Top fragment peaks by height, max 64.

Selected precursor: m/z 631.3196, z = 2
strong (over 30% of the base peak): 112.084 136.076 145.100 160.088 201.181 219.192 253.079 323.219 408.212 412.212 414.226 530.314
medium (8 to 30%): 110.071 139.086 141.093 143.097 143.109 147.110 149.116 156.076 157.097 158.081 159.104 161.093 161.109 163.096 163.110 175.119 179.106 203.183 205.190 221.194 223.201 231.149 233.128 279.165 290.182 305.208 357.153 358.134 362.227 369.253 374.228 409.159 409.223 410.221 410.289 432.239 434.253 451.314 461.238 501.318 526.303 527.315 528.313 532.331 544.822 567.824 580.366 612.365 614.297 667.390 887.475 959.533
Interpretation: NPYGYSEK[+304.2054], moderate, 65%
Fragment matches: 136.076 is immonium Y; 357.153 is b3-H2O; 358.134 is b3-NH3; 451.314 is y1; 580.366 is y2; 667.390 is y3; 887.475 is y5

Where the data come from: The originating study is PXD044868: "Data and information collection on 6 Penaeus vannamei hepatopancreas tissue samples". This one is from Penaeus vannamei. The sample: material: hepatopancreas; treatment: white spot syndrome virus infection; time: 12 h post infection. The digestion used trypsin. Measurements were performed with Q Exactive HF as the instrument.